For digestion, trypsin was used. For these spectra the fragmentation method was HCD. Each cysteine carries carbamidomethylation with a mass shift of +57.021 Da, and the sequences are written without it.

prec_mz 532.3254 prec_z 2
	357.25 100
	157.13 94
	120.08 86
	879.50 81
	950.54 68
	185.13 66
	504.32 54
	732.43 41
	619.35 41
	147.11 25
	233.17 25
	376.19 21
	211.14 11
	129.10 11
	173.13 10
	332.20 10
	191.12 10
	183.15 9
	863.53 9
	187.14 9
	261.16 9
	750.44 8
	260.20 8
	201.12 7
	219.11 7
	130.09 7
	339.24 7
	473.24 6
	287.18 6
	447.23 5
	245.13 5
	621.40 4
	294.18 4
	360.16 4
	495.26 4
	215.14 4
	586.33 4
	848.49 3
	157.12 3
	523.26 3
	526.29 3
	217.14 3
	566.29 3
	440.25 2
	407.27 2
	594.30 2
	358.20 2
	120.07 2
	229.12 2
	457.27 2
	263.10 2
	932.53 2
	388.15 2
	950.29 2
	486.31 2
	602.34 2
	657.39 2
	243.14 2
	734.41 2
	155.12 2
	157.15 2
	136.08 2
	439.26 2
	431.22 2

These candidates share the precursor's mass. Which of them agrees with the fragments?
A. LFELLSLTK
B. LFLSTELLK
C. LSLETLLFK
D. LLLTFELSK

C = LSLETLLFK. Number of matched b and y ions: 3 for A, 4 for B, 9 for C and 2 for D.

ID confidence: high, 99%
Matched peaks:
120.08  imm. F
129.10  y1-H2O
130.09  y1-NH3
147.11  y1
173.13  a2
201.12  b2
294.18  y2
407.27  y3
431.22  internal SLET
457.27  internal LETL
526.29  b5-H2O
621.40  y5
657.39  b6
732.43  y6-H2O
750.44  y6
863.53  y7
932.53  y8-H2O
950.54  y8